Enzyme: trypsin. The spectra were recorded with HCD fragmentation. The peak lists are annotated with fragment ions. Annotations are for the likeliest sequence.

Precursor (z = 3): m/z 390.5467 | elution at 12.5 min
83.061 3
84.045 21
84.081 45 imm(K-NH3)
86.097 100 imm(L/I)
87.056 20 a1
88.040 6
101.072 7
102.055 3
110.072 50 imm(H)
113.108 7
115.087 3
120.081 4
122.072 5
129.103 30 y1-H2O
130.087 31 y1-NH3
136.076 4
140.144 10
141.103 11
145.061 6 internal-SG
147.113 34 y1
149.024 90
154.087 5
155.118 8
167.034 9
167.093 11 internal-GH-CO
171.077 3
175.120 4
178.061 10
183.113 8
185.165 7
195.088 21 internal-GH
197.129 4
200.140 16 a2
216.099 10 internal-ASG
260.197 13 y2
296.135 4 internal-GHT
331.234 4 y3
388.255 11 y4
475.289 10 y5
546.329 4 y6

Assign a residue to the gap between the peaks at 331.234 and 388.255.
The distance between the peaks is 57.021, which fits the residue mass of glycine (G), 57.021.

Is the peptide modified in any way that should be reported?
No modifications to list.

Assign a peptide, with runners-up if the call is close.
NLGHTTASGAIK
Confidence: 99%

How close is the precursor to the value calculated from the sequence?
Since the calculated m/z is 390.5473, the error works out to -1.5 ppm.